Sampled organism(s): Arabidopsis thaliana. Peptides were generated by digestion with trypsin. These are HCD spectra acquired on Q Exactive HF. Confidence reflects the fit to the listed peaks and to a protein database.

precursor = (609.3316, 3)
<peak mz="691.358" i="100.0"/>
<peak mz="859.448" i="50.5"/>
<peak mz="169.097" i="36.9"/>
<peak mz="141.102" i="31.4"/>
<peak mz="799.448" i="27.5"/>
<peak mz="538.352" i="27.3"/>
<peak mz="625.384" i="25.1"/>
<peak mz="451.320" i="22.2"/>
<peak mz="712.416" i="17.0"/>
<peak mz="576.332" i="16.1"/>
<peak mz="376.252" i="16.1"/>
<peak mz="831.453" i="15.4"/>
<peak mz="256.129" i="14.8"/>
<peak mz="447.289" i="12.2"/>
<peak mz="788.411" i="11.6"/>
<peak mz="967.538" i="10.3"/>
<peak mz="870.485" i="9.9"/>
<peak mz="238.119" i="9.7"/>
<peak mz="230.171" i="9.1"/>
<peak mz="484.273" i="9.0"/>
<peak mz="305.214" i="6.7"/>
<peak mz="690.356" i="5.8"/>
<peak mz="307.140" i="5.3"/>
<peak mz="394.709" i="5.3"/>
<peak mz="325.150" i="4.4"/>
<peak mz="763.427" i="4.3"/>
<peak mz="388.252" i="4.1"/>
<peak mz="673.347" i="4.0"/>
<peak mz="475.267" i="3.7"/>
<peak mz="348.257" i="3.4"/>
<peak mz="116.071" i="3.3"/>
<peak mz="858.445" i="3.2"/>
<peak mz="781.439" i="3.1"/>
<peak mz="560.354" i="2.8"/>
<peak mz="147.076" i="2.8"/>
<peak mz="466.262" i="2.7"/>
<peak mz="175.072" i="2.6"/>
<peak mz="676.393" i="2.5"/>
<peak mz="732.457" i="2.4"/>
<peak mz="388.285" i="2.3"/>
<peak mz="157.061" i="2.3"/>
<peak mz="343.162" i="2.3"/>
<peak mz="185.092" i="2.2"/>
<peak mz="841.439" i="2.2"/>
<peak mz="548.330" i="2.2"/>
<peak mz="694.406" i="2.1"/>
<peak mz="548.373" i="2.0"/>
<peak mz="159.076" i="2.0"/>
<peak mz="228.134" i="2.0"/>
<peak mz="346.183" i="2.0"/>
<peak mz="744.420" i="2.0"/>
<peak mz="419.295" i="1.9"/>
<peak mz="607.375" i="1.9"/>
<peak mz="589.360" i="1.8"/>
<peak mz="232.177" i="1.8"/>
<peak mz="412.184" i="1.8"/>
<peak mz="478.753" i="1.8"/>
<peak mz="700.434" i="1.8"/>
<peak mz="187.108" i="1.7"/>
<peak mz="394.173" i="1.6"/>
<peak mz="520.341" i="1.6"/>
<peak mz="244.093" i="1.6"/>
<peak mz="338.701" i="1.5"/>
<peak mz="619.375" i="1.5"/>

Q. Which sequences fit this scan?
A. (+304.21)-AAEDPAPASSSSK(+304.21)
How sure: firm

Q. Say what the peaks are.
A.
mz,ion
691.358,b4
859.448,b6
169.097,internal-PA
141.102,internal-PA-CO
799.448,y5
538.352,y2
625.384,y3
451.320,y1
712.416,y4
576.332,b3
376.252,b1
831.453,a6
256.129,internal-PAS
447.289,b2
788.411,b5
967.538,y7
870.485,y6
238.119,internal-PAS-H2O
484.273,y7^2
305.214,intact tag
690.356,y11^2
673.347,b4-H2O
475.267,y7-H2O^2
348.257,a1
781.439,y5-H2O
147.076,internal-SS-CO
175.072,internal-SS
157.061,internal-SS-H2O
343.162,internal-PASS
841.439,b6-H2O
694.406,y4-H2O
159.076,internal-AS
419.295,a2
607.375,y3-H2O
520.341,y2-H2O

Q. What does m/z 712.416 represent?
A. The peak at m/z 712.416 is assigned to y4, which represents the last 4 residues (SSSK), charge 1+.

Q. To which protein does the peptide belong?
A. Photosystem I reaction center subunit IV A, chloroplastic (PSAE1, Q9S831), residues 45 to 57; number of other genes with the same peptide: 2.